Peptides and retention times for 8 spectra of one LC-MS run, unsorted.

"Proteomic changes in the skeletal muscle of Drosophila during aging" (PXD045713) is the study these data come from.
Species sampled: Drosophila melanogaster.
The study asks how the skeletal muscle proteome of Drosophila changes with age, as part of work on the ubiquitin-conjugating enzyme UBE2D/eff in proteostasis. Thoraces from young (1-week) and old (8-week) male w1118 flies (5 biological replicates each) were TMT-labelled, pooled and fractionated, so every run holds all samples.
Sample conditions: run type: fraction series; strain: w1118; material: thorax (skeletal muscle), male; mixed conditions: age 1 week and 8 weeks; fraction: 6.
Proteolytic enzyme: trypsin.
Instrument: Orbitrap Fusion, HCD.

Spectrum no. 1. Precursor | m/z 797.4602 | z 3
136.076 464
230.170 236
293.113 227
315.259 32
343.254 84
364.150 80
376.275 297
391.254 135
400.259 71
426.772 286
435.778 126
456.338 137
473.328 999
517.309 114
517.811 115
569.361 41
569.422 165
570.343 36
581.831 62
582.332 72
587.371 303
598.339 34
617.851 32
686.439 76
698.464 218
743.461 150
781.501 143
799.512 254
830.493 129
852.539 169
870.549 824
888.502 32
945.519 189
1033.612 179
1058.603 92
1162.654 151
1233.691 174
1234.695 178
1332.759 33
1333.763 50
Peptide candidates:
1) [TMT6plex]-ILIETAYEAVIDSGVNPK[TMT6plex] (99%)
Explained peaks: {"376.275": "y1", "473.328": "y2", "587.371": "y3", "686.439": "y4", "743.461": "y5", "830.493": "y6", "945.519": "y7", "1058.603": "y8", "343.254": "b1", "456.338": "b2", "569.422": "b3", "698.464": "b4", "799.512": "b5", "870.549": "b6", "1033.612": "b7", "1162.654": "b8", "1233.691": "b9", "1332.759": "b10", "569.361": "y3-H2O", "570.343": "y3-NH3", "781.501": "b5-H2O", "852.539": "b6-H2O", "315.259": "a1", "293.113": "int. YE", "364.150": "int. AYE", "136.076": "Y immonium", "230.170": "cleaved tag", "1234.695": "b9+i", "1333.763": "b10+i"}
Retention time: 140.6 min

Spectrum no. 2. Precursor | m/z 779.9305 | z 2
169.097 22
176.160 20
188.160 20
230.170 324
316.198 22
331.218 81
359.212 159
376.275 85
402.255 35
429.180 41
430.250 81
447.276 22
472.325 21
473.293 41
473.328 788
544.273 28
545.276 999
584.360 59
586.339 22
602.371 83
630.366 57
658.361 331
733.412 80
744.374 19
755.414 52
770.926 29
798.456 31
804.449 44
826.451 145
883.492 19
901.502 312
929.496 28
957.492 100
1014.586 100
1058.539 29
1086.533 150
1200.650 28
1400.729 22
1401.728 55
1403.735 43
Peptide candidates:
1) [TMT6plex]-EADLPAMEPK[TMT6plex] (99%)
Explained peaks: {"376.275": "y1", "473.328": "y2", "602.371": "y3", "733.412": "y4", "804.449": "y5", "901.502": "y6", "1014.586": "y7", "1200.650": "y9", "359.212": "b1", "430.250": "b2", "545.276": "b3", "658.361": "b4", "755.414": "b5", "826.451": "b6", "957.492": "b7", "1086.533": "b8", "584.360": "y3-H2O", "883.492": "y6-H2O", "331.218": "a1", "402.255": "a2", "630.366": "a4", "798.456": "a6", "929.496": "a7", "1058.539": "a8", "770.926": "prec-H2O²⁺", "169.097": "int. PA", "429.180": "int. PAME", "230.170": "cleaved tag"}
Retention time: 58.1 min

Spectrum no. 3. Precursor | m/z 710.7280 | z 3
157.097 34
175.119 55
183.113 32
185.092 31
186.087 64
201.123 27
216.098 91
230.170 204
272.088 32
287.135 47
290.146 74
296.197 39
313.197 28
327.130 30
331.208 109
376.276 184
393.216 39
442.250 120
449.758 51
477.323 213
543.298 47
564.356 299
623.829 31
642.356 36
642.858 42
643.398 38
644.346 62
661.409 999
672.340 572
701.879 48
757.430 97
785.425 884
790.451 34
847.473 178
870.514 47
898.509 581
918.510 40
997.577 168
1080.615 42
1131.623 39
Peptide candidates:
1) [TMT6plex]-PDTEIIVTNAGEPSTK[TMT6plex] (99%)
Explained peaks: {"376.276": "y1", "477.323": "y2", "564.356": "y3", "661.409": "y4", "331.208": "y4²⁺", "790.451": "y5", "847.473": "y6", "918.510": "y7", "442.250": "b2", "543.298": "b3", "672.340": "b4", "785.425": "b5", "898.509": "b6", "997.577": "b7", "643.398": "y4-H2O", "1080.615": "b8-H2O", "644.346": "a4", "757.430": "a5", "870.514": "a6", "157.097": "int. PS-CO", "183.113": "int. VT-H2O", "185.092": "int. PS", "186.087": "int. NA", "201.123": "int. VT", "216.098": "int. TN", "287.135": "int. TNA", "230.170": "cleaved tag"}
Retention time: 63.9 min

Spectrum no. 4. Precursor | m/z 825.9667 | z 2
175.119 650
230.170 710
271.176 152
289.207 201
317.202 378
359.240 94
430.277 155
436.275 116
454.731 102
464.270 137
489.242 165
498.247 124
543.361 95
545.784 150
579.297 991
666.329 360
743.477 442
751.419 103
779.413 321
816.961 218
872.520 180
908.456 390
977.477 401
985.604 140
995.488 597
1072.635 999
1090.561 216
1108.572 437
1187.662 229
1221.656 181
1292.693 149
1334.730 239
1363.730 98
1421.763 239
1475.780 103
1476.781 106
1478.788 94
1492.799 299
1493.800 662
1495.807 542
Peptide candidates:
1) [TMT6plex]-SFDSLESLIAAIR (99%)
Explained peaks: {"175.119": "y1", "359.240": "y3", "430.277": "y4", "543.361": "y5", "743.477": "y7", "872.520": "y8", "985.604": "y9", "1072.635": "y10", "1187.662": "y11", "1334.730": "y12", "317.202": "b1", "464.270": "b2", "579.297": "b3", "666.329": "b4", "779.413": "b5", "908.456": "b6", "995.488": "b7", "1108.572": "b8", "1221.656": "b9", "1292.693": "b10", "1363.730": "b11", "271.176": "y2-NH3", "977.477": "b7-H2O", "1090.561": "b8-H2O", "289.207": "a1", "436.275": "a2", "751.419": "a5", "816.961": "prec-H2O²⁺", "230.170": "cleaved tag"}
Retention time: 140.9 min

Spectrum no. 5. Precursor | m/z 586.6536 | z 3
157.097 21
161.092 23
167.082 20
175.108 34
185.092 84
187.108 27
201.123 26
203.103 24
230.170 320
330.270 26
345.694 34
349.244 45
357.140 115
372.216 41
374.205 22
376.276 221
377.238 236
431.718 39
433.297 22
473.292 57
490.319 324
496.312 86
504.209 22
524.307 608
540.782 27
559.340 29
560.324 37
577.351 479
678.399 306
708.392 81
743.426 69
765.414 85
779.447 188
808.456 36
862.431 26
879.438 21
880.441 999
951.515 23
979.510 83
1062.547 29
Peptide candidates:
1) [TMT6plex]-FFPSGDVTTSNK[TMT6plex] (99%)
Explained peaks: {"376.276": "y1", "490.319": "y2", "577.351": "y3", "678.399": "y4", "779.447": "y5", "377.238": "b1", "524.307": "b2", "708.392": "b4", "765.414": "b5", "880.441": "b6", "979.510": "b7", "473.292": "y2-NH3", "559.340": "y3-H2O", "560.324": "y3-NH3", "862.431": "b6-H2O", "1062.547": "b8-H2O", "349.244": "a1", "496.312": "a2", "951.515": "a7", "157.097": "int. PS-CO", "167.082": "int. PS-H2O", "175.108": "int. TT-CO", "185.092": "int. PS", "201.123": "int. VT", "203.103": "int. TT", "357.140": "int. PSGD", "230.170": "cleaved tag"}
Retention time: 68.3 min

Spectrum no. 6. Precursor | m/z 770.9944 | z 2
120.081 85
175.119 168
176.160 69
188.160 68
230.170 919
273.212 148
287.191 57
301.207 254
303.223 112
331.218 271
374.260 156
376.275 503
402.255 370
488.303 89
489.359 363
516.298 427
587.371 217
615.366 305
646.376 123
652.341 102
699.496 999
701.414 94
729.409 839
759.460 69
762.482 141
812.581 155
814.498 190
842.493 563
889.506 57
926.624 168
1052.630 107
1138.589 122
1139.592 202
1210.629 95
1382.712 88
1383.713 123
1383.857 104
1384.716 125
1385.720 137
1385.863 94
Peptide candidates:
1) [TMT6plex]-ATNVNLPILK[TMT6plex] (99%)
Explained peaks: {"376.275": "y1", "489.359": "y2", "699.496": "y4", "812.581": "y5", "926.624": "y6", "301.207": "b1", "402.255": "b2", "516.298": "b3", "615.366": "b4", "729.409": "b5", "842.493": "b6", "1052.630": "b8", "273.212": "a1", "374.260": "a2", "488.303": "a3", "587.371": "a4", "701.414": "a5", "814.498": "a6", "762.482": "prec-NH3²⁺", "230.170": "cleaved tag"}
Likely interfering peptide: [TMT6plex]-TAPFLESFATAR (2+, m/z 770.42): y1 175.119, b4 646.376, y6 652.341, b5 759.460, y10 1138.589
Retention time: 91.1 min

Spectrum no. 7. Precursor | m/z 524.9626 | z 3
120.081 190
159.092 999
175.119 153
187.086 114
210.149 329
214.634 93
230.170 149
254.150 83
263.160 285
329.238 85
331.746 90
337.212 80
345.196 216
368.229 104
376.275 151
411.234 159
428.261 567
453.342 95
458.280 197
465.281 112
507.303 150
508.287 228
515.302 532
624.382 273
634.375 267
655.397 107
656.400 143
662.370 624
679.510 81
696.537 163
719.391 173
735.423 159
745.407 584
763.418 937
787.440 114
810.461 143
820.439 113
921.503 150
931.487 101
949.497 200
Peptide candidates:
1) [TMT6plex]-DLGFTWVPPGVR (99%)
Explained peaks: {"175.119": "y1", "428.261": "y4", "214.634": "y4²⁺", "263.160": "y5²⁺", "624.382": "y6", "810.461": "y7", "345.196": "b1", "458.280": "b2", "515.302": "b3", "662.370": "b4", "763.418": "b5", "949.497": "b6", "411.234": "y4-NH3", "508.287": "y5-NH3", "745.407": "b5-H2O", "931.487": "b6-H2O", "634.375": "a4", "735.423": "a5", "921.503": "a6", "254.150": "int. PGV", "120.081": "F immonium", "159.092": "W immonium", "230.170": "cleaved tag"}
Retention time: 107.1 min

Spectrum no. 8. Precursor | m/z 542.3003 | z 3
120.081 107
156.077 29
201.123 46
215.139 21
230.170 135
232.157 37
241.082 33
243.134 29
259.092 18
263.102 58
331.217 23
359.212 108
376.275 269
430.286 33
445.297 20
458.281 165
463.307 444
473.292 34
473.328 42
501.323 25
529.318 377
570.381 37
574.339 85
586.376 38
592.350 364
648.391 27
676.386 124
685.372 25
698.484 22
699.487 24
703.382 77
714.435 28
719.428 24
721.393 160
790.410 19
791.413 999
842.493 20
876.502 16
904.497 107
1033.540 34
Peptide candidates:
1) [TMT6plex]-EVAFDLEESK[TMT6plex] (99%)
Explained peaks: {"376.275": "y1", "463.307": "y2", "232.157": "y2²⁺", "592.350": "y3", "721.393": "y4", "359.212": "b1", "458.281": "b2", "529.318": "b3", "676.386": "b4", "791.413": "b5", "904.497": "b6", "1033.540": "b7", "445.297": "y2-H2O", "574.339": "y3-H2O", "703.382": "y4-H2O", "331.217": "a1", "430.286": "a2", "501.323": "a3", "648.391": "a4", "876.502": "a6", "215.139": "int. LE-CO", "241.082": "int. EE-H2O", "243.134": "int. LE", "259.092": "int. EE", "263.102": "int. FD", "120.081": "F immonium", "230.170": "cleaved tag"}
Retention time: 70.3 min